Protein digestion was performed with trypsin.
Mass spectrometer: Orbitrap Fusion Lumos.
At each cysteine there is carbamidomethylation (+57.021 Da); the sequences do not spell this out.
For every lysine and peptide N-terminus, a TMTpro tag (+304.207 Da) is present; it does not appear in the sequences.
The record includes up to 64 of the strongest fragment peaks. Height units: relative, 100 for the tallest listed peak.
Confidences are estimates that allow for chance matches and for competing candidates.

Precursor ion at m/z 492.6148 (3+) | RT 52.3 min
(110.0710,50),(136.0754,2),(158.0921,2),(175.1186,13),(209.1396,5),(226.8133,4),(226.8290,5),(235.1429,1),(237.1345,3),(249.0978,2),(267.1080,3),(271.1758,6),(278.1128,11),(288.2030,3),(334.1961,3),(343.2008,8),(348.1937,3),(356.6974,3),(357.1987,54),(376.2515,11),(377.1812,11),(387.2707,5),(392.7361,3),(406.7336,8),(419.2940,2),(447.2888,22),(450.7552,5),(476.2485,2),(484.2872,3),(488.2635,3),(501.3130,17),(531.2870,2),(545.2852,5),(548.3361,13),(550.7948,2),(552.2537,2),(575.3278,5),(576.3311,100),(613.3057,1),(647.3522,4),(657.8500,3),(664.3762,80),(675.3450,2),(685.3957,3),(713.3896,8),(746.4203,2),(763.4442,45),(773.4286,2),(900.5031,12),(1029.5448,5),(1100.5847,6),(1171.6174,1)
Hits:
* AAEHVYNVLR - 0.99
PTMs: only the fixed ones; Chemical formula: C60[13C]7H107N17[15N]2O18; Calculated monoisotopic mass: 1474.8217 Da; Precursor mass error: +0.6 ppm; Bonds covered: 9 of 9; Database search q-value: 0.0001; Observed mass: 1474.823 Da; Residues the ladder does not order: none
Matched peaks: 576.3311 b3, 664.3762 y5, 357.1987 b4 2+, 110.0710 immonium H, 763.4442 y6, 447.2888 b2, 501.3130 y4, 548.3361 a3, 175.1186 y1, 900.5031 y7, 376.2515 b1, 278.1128 int(YN), 377.1812 int(VYN), 406.7336 b5 2+, 713.3896 b4, 271.1758 y2-NH3, 1100.5847 y9, 450.7552 y7 2+, 1029.5448 y8, 387.2707 y3, 209.1396 int(HV-CO), 545.2852 b7 2+, 647.3522 y5-NH3, 288.2030 y2, 348.1937 b4-H2O 2+, 237.1345 int(HV), 484.2872 y4-NH3, 685.3957 a4, 267.1080 int(EH), 488.2635 b6 2+, 158.0921 y1-NH3, 249.0978 int(EH-H2O), 136.0754 immonium Y, 476.2485 int(VYNV), 550.7948 y9 2+, 419.2940 a2, 746.4203 y6-NH3